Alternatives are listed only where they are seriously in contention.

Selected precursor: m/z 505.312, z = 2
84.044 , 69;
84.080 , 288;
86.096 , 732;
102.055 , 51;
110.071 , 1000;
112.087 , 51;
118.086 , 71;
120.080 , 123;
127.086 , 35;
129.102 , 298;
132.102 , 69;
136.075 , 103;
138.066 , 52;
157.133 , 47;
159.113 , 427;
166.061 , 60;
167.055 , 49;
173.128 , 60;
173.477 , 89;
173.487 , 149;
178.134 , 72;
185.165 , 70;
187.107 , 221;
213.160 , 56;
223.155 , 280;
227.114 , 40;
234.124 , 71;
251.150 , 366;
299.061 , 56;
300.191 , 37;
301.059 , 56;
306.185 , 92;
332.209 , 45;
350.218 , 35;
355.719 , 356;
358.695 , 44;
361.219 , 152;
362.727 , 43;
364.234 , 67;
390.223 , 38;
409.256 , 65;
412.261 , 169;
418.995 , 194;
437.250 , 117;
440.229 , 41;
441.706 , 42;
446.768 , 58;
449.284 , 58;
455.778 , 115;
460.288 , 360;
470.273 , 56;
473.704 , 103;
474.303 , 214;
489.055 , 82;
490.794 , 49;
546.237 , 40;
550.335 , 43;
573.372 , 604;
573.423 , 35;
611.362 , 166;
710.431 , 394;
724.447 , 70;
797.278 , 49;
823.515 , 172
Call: SVLHIVSRV, 99%
Modifications: none
Elemental formula: C45H80N14O12
Calculated mass: 1008.6080 Da
Bonds covered: 6 of 8
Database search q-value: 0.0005
Organism: Homo sapiens
Residues whose order the peaks leave open: S1-V2, S7-R8
Explained peaks: 86.096 -> imm. L/I | 110.071 -> imm. H | 112.087 -> imm. R-NH3 | 118.086 -> y1 | 159.113 -> a2 | 185.165 -> int(VL-CO) | 187.107 -> b2 | 213.160 -> int(VL) | 223.155 -> int(LH-CO) | 251.150 -> int(LH) | 300.191 -> b3 | 350.218 -> int(VLH) | 355.719 -> y6(2+) | 361.219 -> y3 | 364.234 -> int(LHI) | 409.256 -> a4 | 412.261 -> y7(2+) | 437.250 -> b4 | 446.768 -> b8(2+) | 460.288 -> y4 | 550.335 -> b5 | 573.372 -> y5 | 710.431 -> y6 | 823.515 -> y7

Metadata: The sample analysed here came from Homo sapiens. Experimental condition: run type: fraction series; strain: SK-N-MC expressing HLA-A*02:01; material: cells; health: Ewing sarcoma; treatment: interferon gamma; dose: 100 IU/mL; time: 24 h; extract: HLA class I peptides (bb7.2 immunoprecipitation); fraction: 10. No enzymatic digestion preceded the measurement of these peptides. Tandem mass spectra were obtained on Orbitrap Fusion by means of HCD fragmentation.